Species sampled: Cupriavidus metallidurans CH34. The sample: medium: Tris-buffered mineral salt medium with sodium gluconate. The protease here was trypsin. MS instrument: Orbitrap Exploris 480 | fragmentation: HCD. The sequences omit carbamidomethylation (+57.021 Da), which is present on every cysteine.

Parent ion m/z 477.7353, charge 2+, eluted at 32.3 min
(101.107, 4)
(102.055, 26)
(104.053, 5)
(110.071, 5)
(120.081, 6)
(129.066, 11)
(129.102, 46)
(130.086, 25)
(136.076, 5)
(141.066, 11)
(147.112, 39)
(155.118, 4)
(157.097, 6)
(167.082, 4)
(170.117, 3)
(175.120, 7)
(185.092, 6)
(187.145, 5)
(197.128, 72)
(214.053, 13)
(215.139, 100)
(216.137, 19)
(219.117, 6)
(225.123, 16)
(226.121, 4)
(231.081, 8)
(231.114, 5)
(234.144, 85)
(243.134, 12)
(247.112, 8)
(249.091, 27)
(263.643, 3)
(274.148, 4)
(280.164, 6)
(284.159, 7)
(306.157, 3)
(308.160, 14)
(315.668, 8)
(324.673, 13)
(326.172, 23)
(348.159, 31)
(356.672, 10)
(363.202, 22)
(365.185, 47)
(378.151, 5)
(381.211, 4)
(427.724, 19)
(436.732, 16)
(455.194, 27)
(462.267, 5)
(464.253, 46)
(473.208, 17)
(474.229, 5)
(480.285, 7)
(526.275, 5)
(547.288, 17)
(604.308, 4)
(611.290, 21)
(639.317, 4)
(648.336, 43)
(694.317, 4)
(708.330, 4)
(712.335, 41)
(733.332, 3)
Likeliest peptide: ELTM[+15.9949]VMSK, probability 0.99
Error: -0.1 ppm
Share of listed intensity explained: 69%
Backbone bonds with an ion: 6 of 7
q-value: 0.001
Taxon: Cupriavidus metallidurans
Precursor neutral mass: 953.456 Da
Residues whose order the peaks leave open: E1-L2
Interpreted peaks: 147.112 = y1; 234.144 = y2; 365.185 = y3; 464.253 = y4; 611.290 = y5; 712.335 = y6; 356.672 = y6^2; 243.134 = b2; 129.102 = y1-H2O; 130.086 = y1-NH3; 216.137 = y2-H2O; 348.159 = y3-NH3; 547.288 = y5-CH4SO; 648.336 = y6-CH4SO; 324.673 = y6-CH4SO^2; 225.123 = b2-H2O; 326.172 = b3-H2O; 473.208 = b4-H2O; 102.055 = a1; 215.139 = a2; 219.117 = int(M[+15.9949]V-CO); 231.081 = int(TM[+15.9949]-H2O); 231.114 = int(VM); 247.112 = int(M[+15.9949]V); 249.091 = int(TM[+15.9949]); 378.151 = int(M[+15.9949]VM); 101.107 = Imm-K; 104.053 = Imm-M